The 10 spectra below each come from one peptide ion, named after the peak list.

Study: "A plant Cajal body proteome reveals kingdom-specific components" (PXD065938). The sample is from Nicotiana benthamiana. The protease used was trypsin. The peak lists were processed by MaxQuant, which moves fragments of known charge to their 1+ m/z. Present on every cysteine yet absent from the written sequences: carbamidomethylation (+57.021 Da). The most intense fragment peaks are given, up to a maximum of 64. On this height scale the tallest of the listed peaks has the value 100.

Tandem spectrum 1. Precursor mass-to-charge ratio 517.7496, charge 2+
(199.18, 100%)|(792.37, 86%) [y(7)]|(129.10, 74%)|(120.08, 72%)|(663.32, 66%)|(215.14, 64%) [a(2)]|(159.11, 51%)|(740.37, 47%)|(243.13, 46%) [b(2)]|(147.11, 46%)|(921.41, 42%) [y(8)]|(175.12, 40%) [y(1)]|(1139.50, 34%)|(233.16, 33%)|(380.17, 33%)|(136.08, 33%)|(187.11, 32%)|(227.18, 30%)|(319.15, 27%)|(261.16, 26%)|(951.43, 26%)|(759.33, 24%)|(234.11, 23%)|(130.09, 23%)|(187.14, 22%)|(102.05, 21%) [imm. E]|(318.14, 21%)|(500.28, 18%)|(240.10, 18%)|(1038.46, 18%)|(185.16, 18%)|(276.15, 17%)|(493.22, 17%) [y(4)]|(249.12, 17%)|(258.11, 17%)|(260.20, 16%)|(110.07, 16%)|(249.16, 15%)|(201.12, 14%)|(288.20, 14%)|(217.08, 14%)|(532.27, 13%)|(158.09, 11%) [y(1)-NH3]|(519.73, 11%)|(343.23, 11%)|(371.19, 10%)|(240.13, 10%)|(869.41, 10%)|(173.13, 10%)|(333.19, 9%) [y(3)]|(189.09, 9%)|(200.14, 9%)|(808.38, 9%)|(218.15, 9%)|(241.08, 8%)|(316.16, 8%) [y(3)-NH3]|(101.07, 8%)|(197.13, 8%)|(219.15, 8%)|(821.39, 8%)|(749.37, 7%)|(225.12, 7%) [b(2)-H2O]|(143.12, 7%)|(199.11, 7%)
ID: IEEGLCTGR
Confidence: confident, 99%
Also possible: none found
Formula: C41H71N13O16S
Calculated mass: 1033.4862 Da

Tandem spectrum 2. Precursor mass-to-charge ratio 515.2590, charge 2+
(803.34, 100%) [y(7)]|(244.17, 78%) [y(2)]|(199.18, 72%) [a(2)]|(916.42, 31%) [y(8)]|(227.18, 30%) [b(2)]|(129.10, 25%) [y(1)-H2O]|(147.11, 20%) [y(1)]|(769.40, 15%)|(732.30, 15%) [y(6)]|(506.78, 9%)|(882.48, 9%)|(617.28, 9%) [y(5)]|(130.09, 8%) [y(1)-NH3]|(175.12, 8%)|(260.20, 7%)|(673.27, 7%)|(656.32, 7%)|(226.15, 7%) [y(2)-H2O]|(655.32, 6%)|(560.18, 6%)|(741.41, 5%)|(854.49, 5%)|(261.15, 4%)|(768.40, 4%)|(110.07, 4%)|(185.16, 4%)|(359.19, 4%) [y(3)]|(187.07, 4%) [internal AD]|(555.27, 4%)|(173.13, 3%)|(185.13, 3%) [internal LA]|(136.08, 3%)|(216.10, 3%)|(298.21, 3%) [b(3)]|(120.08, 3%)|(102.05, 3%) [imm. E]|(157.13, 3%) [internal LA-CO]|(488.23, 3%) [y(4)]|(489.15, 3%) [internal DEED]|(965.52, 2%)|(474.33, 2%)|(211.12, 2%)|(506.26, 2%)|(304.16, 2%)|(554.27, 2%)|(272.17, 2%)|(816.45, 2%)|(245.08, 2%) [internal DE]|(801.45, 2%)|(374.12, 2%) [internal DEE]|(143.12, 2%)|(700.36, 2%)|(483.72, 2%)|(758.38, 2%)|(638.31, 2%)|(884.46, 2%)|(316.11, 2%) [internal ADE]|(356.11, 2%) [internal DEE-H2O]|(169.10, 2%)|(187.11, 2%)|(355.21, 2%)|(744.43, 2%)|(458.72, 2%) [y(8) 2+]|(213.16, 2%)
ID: ILADEEDPK
Confidence: confident, 99%
Also possible: none found
Formula: C44H72N10O18
Calculated mass: 1028.5026 Da

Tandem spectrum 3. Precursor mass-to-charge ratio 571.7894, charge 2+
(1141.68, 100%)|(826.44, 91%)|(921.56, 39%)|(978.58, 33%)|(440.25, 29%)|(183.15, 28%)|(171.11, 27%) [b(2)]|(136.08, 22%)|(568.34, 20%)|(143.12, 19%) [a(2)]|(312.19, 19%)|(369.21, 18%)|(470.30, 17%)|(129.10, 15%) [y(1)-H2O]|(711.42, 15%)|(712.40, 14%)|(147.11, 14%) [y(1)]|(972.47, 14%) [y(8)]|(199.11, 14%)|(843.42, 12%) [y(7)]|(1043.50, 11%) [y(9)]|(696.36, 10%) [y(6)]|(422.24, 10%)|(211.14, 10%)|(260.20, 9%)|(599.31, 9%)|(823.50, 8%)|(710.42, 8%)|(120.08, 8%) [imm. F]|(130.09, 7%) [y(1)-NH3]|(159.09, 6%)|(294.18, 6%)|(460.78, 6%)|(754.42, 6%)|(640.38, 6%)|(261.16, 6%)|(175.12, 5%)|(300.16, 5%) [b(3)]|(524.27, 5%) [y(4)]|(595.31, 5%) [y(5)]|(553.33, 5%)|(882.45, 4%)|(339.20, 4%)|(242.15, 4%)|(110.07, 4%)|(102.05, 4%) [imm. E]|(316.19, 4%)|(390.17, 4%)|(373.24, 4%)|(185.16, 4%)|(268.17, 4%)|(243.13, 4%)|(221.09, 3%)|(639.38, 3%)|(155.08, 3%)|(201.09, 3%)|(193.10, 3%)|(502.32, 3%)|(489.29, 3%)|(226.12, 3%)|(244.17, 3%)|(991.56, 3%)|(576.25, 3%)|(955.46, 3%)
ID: VAEFTATFEK
Confidence: confident, 98%
Also possible: none found
Formula: C53H79N11O17
Calculated mass: 1141.5655 Da

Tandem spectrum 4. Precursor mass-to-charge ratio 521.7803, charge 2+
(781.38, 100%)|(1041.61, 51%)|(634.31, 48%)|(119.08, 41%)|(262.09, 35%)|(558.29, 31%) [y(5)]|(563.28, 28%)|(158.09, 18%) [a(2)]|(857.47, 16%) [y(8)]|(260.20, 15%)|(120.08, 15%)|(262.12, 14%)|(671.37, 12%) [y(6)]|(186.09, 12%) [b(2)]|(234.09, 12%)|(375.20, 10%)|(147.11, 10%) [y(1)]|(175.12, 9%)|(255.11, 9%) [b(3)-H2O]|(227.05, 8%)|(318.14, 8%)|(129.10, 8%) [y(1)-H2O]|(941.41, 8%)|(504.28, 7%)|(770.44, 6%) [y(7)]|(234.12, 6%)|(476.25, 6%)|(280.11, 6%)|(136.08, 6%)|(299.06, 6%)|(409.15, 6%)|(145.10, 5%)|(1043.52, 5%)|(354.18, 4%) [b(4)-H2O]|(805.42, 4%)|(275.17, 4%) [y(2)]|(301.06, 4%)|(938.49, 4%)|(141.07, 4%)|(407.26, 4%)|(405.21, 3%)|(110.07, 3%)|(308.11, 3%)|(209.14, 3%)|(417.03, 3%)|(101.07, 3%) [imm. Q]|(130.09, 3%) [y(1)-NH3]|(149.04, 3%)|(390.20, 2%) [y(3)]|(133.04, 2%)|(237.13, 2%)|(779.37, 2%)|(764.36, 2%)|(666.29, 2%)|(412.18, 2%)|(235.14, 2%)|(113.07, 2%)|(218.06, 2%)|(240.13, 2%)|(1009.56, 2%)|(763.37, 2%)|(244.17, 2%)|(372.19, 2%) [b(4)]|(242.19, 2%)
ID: NASVLPADQK
Confidence: confident, 99%
Also possible: none found
Formula: C44H75N13O16
Calculated mass: 1041.5455 Da

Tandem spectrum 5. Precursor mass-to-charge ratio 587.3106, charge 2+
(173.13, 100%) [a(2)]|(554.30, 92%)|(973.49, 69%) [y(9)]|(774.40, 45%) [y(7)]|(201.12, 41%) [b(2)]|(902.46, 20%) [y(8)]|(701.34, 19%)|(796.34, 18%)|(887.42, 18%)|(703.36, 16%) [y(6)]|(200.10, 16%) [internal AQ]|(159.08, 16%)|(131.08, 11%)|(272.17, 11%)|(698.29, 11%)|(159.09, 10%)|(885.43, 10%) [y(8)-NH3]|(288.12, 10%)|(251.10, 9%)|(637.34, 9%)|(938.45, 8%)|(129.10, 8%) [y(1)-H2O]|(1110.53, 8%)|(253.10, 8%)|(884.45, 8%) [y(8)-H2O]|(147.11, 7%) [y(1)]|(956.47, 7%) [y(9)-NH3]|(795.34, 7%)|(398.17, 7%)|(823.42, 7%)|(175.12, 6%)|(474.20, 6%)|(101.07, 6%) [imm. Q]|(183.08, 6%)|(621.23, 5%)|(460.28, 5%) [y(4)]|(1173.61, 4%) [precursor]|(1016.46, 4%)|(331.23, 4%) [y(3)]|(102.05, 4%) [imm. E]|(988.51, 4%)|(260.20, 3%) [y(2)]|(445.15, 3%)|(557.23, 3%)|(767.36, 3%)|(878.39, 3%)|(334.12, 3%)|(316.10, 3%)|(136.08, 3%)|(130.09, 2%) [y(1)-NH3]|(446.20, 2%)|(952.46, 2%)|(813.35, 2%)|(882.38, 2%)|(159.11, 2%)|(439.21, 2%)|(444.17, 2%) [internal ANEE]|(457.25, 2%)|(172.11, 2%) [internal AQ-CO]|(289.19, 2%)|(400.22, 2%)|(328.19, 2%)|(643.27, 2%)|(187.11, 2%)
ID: SIAQANEEALK
Confidence: confident, 99%
Also possible: none found
Formula: C49H84N14O19
Calculated mass: 1172.6037 Da

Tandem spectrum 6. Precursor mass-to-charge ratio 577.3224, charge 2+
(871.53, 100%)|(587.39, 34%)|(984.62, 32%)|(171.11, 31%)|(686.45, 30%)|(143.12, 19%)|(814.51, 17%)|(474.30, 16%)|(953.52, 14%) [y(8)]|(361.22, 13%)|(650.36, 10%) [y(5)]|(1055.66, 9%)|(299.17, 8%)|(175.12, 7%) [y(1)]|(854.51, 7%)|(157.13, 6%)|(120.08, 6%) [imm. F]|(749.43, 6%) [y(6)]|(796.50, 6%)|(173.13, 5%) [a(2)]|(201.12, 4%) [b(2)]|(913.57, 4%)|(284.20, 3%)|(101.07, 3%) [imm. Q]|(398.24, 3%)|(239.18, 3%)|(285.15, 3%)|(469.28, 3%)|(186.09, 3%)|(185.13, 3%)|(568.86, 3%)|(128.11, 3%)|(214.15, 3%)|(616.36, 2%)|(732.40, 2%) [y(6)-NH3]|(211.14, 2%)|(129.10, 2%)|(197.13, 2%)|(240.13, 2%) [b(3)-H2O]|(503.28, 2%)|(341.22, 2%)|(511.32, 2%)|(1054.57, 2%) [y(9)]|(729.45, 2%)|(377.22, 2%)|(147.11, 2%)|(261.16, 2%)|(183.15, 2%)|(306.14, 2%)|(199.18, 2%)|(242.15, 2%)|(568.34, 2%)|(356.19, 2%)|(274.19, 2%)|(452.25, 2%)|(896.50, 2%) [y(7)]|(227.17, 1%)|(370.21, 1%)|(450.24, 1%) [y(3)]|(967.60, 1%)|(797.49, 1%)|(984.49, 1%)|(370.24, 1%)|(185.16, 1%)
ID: VTGFVSLFQR
Confidence: fairly confident, 90%
Also possible: none found
Formula: C54H84N14O14
Calculated mass: 1152.6291 Da

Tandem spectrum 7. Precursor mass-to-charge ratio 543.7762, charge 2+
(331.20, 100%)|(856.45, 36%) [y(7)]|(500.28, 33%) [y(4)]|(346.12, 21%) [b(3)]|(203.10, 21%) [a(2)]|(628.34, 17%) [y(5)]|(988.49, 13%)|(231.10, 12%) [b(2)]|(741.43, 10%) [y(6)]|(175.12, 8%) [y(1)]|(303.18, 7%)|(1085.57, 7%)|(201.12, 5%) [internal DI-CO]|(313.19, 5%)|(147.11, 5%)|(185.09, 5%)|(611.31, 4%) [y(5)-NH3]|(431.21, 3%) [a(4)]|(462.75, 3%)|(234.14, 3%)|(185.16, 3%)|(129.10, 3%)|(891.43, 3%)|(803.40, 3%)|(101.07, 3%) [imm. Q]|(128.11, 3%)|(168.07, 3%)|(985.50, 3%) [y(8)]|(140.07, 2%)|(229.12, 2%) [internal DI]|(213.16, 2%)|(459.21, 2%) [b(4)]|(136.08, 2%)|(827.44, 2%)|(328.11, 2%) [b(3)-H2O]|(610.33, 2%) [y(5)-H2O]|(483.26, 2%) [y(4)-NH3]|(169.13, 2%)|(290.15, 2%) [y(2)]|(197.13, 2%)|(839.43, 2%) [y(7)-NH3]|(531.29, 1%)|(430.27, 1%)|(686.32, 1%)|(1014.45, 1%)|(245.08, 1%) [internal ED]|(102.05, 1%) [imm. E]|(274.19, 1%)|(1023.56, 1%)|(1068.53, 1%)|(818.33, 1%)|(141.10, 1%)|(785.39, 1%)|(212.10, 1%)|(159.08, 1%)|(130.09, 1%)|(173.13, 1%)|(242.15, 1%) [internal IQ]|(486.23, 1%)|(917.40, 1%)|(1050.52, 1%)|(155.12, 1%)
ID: TEDIQPIDR
Confidence: confident, 99%
Also possible: none found
Formula: C45H75N13O18
Calculated mass: 1085.5353 Da

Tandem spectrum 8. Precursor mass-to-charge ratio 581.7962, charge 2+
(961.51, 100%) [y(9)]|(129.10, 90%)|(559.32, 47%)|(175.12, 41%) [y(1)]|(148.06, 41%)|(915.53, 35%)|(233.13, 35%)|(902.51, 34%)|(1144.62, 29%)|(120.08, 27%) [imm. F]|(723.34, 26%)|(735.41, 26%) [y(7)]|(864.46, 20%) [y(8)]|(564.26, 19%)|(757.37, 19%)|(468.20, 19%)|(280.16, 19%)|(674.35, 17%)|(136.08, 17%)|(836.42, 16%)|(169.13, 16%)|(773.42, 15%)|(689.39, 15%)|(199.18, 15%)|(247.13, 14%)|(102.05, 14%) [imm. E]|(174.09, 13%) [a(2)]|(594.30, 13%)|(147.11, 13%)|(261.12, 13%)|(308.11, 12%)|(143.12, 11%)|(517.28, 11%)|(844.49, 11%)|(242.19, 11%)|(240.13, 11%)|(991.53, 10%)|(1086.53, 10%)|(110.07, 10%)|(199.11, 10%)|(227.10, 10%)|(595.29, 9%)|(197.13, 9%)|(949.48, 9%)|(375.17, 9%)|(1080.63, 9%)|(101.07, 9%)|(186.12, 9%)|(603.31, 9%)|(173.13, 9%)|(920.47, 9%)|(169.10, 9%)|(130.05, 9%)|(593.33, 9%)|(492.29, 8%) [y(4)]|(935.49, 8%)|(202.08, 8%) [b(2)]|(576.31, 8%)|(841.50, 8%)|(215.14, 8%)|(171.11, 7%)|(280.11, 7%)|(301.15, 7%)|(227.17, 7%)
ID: NSPEGSVLFGR
Confidence: confident, 99%
Also possible: none found
Formula: C50H79N15O17
Calculated mass: 1161.5778 Da

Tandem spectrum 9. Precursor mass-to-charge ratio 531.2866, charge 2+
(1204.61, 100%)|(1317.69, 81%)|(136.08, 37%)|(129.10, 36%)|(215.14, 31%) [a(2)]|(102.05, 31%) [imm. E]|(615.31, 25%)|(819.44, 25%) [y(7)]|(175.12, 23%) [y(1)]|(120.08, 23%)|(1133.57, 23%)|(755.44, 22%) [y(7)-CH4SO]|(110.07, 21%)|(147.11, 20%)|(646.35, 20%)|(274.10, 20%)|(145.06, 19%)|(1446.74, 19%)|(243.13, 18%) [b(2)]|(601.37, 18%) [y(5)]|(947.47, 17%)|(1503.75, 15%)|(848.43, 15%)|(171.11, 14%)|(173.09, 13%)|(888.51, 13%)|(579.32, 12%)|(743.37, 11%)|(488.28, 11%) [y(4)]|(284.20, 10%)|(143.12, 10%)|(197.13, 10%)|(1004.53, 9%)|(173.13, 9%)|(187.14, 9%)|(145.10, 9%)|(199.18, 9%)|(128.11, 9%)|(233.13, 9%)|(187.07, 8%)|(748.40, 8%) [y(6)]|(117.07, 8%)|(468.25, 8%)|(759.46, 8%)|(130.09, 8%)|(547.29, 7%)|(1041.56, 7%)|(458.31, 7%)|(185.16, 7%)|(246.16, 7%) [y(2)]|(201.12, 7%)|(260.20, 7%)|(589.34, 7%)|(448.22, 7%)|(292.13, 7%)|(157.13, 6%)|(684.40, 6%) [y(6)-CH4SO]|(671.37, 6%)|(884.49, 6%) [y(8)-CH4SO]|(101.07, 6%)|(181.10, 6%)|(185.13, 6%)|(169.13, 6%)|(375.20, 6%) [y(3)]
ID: LEAM(ox)LLEAR
Confidence: fairly confident, 90%
Also possible: none found
Formula: C45H80N12O15S
Calculated mass: 1060.5587 Da

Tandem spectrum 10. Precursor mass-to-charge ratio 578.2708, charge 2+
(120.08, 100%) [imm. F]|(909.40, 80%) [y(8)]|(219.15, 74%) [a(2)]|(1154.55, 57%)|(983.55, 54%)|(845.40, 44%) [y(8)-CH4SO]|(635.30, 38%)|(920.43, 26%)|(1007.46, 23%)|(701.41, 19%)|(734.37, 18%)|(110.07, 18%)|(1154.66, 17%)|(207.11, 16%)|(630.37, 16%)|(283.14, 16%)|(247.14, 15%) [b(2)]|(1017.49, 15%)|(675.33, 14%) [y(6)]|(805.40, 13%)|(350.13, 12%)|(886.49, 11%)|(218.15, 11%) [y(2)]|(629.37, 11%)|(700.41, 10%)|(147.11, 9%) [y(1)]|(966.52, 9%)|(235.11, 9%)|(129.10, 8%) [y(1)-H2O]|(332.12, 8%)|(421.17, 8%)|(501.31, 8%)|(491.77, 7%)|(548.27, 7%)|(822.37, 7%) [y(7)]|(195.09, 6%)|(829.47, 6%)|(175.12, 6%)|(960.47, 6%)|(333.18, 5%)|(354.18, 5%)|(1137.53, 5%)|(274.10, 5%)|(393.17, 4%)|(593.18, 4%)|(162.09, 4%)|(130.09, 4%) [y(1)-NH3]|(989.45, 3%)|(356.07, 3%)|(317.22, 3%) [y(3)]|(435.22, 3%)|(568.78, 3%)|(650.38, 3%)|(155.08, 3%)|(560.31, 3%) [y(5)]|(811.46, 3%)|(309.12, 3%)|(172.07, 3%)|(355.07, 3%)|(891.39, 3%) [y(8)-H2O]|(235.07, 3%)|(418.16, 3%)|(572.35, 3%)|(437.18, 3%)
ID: FVSM(ox)DNEVAK
Confidence: confident, 98%
Also possible: none found
Formula: C49H78N12O18S
Calculated mass: 1154.5278 Da
Likely co-fragmented peptide: FSDAVSSQDAK, 2+, precursor 577.77. Ions: b(2) 235.11, y(3) 333.18, b(3) 350.13, b(4) 421.17, y(5) 548.27, y(6) 635.30, y(7) 734.37, y(8) 805.40, y(9) 920.43, y(10) 1007.46